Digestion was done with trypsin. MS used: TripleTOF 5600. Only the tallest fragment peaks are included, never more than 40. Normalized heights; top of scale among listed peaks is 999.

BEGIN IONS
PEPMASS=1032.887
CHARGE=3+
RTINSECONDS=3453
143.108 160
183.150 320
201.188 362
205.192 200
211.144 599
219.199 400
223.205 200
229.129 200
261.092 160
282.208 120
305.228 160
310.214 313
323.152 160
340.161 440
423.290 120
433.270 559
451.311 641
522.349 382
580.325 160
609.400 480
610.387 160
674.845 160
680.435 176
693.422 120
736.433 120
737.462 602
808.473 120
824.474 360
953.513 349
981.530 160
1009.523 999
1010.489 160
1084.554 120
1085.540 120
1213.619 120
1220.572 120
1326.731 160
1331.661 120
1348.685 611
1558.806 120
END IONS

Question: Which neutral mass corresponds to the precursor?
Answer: 3095.639 Da, i.e. (m/z − 1.00728) × 3.

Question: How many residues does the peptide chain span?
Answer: A total of 23 residues.

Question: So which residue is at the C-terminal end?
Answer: K (lysine).

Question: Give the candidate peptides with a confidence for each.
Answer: (+304.21)-QFIDSNPNQPLVILEMESGASAK(+304.21), firm

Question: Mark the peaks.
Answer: y(1)+ at 451.31, y(2)+ at 522.35, y(4)+ at 680.44, y(6)+ at 824.47, y(7)+ at 953.51, y(8)+ at 1084.55, y(9)+ at 1213.62, b(1)+ at 433.27, b(3)+ at 693.42, b(6)+ at 1009.52, b(9)+ at 1348.69, b(11)+ at 1558.81, b(9)-NH3+ at 1331.66, a(6)+ at 981.53, PL-CO internal at 183.15, PL internal at 211.14, PNQ internal at 340.16

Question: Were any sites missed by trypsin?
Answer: None.

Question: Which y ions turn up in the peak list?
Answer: y1, y2, y4, y6, y7, y8 and y9.

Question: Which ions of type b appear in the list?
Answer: b1, b3, b6, b9 and b11.